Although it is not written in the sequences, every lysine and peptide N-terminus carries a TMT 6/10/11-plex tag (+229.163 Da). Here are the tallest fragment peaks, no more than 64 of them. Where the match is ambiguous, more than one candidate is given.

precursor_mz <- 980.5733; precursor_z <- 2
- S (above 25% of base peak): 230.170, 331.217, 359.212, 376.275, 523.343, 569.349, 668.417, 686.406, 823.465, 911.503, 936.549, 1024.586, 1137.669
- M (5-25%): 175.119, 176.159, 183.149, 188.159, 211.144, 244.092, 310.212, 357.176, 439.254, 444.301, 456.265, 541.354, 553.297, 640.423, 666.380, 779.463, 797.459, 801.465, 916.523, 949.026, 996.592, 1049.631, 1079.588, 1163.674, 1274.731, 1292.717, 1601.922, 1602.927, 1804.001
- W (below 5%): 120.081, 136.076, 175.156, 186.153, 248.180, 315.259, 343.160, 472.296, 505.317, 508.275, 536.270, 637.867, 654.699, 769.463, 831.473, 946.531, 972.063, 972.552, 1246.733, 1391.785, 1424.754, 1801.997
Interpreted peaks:
120.081 → immonium F
136.076 → immonium Y
183.149 → internal-PL-CO
211.144 → internal-PL
230.170 → tag ion
244.092 → internal-EN
310.212 → internal-PLV
331.217 → a1
343.160 → internal-VEN
357.176 → internal-ENI
359.212 → b1
376.275 → y1
439.254 → internal-PLVE
456.265 → b2
523.343 → y2
541.354 → a3
553.297 → internal-PLVEN
569.349 → b3
637.867 → b9^2
640.423 → a4
666.380 → internal-PLVENI
668.417 → b4
686.406 → y3
769.463 → a5
797.459 → b5
801.465 → y11^2
823.465 → y4
911.503 → b6
936.549 → y5
972.063 → p-NH3^2
996.592 → a7
1024.586 → b7
1049.631 → y6
1137.669 → b8
1163.674 → y7
1246.733 → a9
1274.731 → b9
1292.717 → y8
1391.785 → y9
1601.922 → y11
1602.927 → y11 isotope
Call: EPLVENILHYFK
Reliability: 99%
Elemental formula: C88[13C]8H148N18[15N]2O23
Monoisotopic mass: 1959.1235 Da
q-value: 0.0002
Taxon: Drosophila melanogaster
Residues the ladder does not order: none

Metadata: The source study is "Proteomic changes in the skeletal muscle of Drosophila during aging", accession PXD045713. The sample was obtained from Drosophila melanogaster. The sample: run type: fraction series; strain: w1118; material: thorax (skeletal muscle), male; mixed conditions: age 1 week and 8 weeks; fraction: 8. The protein sample was treated with trypsin for digestion. Setup: Orbitrap Fusion, HCD.